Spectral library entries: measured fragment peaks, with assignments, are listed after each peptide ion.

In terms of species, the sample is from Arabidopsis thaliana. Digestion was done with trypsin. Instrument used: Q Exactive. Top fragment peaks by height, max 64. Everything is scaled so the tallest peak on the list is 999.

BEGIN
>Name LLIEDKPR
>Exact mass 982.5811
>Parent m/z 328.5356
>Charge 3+
m/z|Relative intensity|assignment
120.081|12|
129.103|156|
130.087|23|
147.114|30|
158.093|13|y1-NH3
174.993|51|
175.120|141|y1
176.990|12|
197.129|11|
199.181|708|a2
200.637|11|y3++
201.123|22|
212.139|11|
215.140|162|IE-CO internal
226.120|39|
227.176|115|b2
243.135|85|IE internal
244.131|23|DK internal
255.146|74|y2-NH3
258.151|31|y4++
260.199|15|
272.173|283|y2
285.168|11|
299.171|14|
313.668|162|y5-H2O++
322.674|58|y5++
331.176|13|
337.151|12|
356.207|14|
358.163|10|IED internal
361.204|12|
379.215|191|y6++
383.242|32|y3-NH3
385.221|27|
400.268|516|y3
435.755|28|y7++
487.325|11|
498.271|34|y4-NH3
515.296|444|y4
517.295|11|
558.364|38|
609.304|12|
626.328|101|y5-H2O
627.318|74|y5-NH3
644.339|999|y5
654.320|10|
757.424|121|y6
END
Confidence in the match: 99%

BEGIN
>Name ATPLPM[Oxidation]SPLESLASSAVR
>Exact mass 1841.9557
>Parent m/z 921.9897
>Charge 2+
m/z|Relative intensity|assignment
120.082|107|
129.103|23|
136.076|41|
147.113|16|
153.103|47|
169.134|16|
173.092|20|b2
175.120|76|y1
181.097|80|
183.150|279|PL-CO internal
209.094|23|
211.145|152|PL internal
240.098|14|
241.155|22|
244.165|14|
245.097|291|PM[Oxidation] internal
252.136|263|b3-H2O
268.131|46|
270.146|144|b3
280.167|14|
286.155|41|
304.133|19|
312.193|17|TPL internal
332.129|185|PM[Oxidation]S internal
334.139|17|
355.235|60|a4
365.219|26|b4-H2O
383.230|47|b4
432.260|16|y4
447.223|15|
519.290|60|y5
542.266|55|PLPM[Oxidation]S internal
565.317|23|y11++
590.328|90|y6
599.828|64|y12-H2O++
608.832|21|y12++
609.321|19|
642.349|43|
671.311|19|PM[Oxidation]SPLE internal
698.880|234|y14-CH4SO++
703.409|62|y7
721.870|80|y14-H2O++
730.879|999|y14++
753.384|16|
787.424|26|y15++
790.448|188|y8
835.946|130|y16++
879.465|18|
919.504|73|
1032.554|22|
1046.533|25|
1065.502|15|
1129.625|435|y11
1198.610|17|
1216.660|346|y12
1283.673|52|
1284.659|23|
1299.688|42|y13-CH4SO
1300.667|16|
1363.680|65|y13
1396.750|420|y14-CH4SO
1460.360|17|
1460.752|462|y14
1461.381|16|
END
Confidence in the match: 99%

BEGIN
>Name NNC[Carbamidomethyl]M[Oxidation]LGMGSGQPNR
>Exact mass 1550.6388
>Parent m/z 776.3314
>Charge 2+
m/z|Relative intensity|assignment
129.103|230|
132.077|24|
133.043|81|imm C(cam)
136.076|27|
147.114|35|
156.078|45|
175.120|197|y1
184.072|41|
212.067|121|b2-NH3
227.115|24|
229.095|179|b2
240.136|41|
258.146|51|
264.063|25|
264.110|31|
281.089|131|
282.122|167|
289.164|38|y2
298.113|34|
308.074|92|C[Carbamidomethyl]M[Oxidation] internal
318.143|24|
341.093|44|
359.105|29|
369.190|112|y3-NH3
372.098|48|b3-NH3
375.226|27|
384.169|30|
386.216|552|y3
389.123|204|b3
411.095|44|
428.123|99|
445.151|93|
471.197|32|
514.275|28|y4
519.136|41|b4-NH3
521.282|31|
536.162|49|b4
549.282|120|
571.294|137|y5
658.324|154|y6
715.352|595|y7
744.336|45|
744.833|47|
759.391|45|
846.393|265|y8
885.404|31|y9-H2O
886.390|33|y9-NH3
903.415|999|y9
913.388|29|
939.379|92|
1016.498|377|y10
1026.476|32|
1099.544|176|
1100.531|126|
1142.534|31|
1163.526|116|y11
1206.551|49|
1259.567|45|y12-CH4SO
1323.554|32|y12
1324.556|33|y12 iso1
END
Confidence in the match: 99%